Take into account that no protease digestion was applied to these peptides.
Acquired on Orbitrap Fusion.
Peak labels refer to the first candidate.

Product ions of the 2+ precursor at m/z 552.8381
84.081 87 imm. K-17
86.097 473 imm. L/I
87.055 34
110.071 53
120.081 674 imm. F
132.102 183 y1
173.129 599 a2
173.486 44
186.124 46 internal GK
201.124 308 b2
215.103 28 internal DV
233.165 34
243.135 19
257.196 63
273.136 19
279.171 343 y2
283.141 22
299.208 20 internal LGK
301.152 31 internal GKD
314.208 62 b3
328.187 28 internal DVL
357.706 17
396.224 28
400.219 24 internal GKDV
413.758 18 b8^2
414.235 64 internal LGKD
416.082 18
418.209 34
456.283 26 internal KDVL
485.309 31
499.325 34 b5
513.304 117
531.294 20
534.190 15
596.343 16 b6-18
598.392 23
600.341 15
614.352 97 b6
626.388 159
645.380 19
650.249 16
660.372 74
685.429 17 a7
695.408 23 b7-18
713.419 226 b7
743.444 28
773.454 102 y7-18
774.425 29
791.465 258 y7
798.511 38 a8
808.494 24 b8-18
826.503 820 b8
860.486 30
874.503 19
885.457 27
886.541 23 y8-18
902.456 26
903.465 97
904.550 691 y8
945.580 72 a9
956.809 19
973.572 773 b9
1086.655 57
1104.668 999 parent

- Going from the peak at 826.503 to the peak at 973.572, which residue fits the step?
  The distance between the peaks is 147.069, which fits the residue mass of phenylalanine (F), 147.068.

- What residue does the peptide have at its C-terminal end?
  L/I, that is, leucine or isoleucine.

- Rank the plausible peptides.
  SLLGKDVLFL [0.99]

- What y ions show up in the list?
  y1, y2, y7 and y8.

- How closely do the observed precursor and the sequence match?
  The m/z should be 552.8368 in theory, so the error is +2.4 ppm.